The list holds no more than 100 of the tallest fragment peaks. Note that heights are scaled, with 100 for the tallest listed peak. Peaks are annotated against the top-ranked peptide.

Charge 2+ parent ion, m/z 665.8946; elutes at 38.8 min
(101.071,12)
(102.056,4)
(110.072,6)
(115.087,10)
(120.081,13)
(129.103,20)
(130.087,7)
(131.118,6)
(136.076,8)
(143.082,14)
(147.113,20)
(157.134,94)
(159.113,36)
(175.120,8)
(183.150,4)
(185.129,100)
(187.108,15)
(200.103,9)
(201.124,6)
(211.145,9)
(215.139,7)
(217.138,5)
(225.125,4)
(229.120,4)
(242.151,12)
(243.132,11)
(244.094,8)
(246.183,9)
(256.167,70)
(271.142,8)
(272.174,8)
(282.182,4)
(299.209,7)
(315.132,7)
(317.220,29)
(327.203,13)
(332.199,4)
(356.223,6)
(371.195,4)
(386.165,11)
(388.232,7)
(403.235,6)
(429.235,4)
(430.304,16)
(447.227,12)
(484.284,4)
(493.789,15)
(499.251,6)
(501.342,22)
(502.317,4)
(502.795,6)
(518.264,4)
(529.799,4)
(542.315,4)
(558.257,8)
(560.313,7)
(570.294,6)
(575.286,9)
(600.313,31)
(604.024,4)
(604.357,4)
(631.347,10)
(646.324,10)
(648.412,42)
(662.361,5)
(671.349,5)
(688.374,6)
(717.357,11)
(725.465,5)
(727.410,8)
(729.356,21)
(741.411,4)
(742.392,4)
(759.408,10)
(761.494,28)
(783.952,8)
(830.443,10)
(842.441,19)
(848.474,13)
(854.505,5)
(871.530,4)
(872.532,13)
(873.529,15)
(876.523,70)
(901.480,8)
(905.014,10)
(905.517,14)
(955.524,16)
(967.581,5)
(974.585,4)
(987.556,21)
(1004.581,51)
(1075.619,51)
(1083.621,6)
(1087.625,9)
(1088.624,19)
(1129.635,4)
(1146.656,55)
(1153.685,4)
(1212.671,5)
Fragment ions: 147.113 -> y1 | 246.183 -> y2 | 317.220 -> y3 | 430.304 -> y4 | 501.342 -> y5 | 648.412 -> y6 | 761.494 -> y7 | 876.523 -> y8 | 1004.581 -> y9 | 502.795 -> y9^2 | 1075.619 -> y10 | 1146.656 -> y11 | 185.129 -> b2 | 256.167 -> b3 | 327.203 -> b4 | 570.294 -> b6 | 830.443 -> b8 | 901.480 -> b9 | 129.103 -> y1-18 | 130.087 -> y1-17 | 299.209 -> y3-18 | 987.556 -> y9-17 | 493.789 -> y9-18^2 | 529.799 -> y10-17^2 | 1129.635 -> y11-17 | 157.134 -> a2 | 115.087 -> internal-AA-28 | 143.082 -> internal-AA | 200.103 -> internal-AQ | 201.124 -> internal-DI-28 | 229.120 -> internal-DI | 244.094 -> internal-QD | 271.142 -> internal-AAQ | 315.132 -> internal-AQD | 332.199 -> internal-IFA | 403.235 -> internal-FAIA | 447.227 -> internal-DIFA | 101.071 -> Imm-Q | 120.081 -> Imm-F
Rank 1: ALAAQDIFAIAVK (0.99)
Precursor mass error: +6.8 ppm; Matched intensity: 63%; Bonds covered: 11 of 12; Organism: Nitratidesulfovibrio vulgaris; Precursor neutral mass: 1329.775 Da; Stretches of unproven order: A1-L2

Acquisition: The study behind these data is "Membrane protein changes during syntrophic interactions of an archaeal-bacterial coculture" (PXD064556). The study covers Nitratidesulfovibrio vulgaris str. Hildenborough and Methanococcus maripaludis S2. The sample: material: whole cells; medium: CCMA medium, anaerobic, 37 °C; time: stationary phase. Proteins were cut into peptides with trypsin. Setup: Orbitrap Exploris 480, HCD.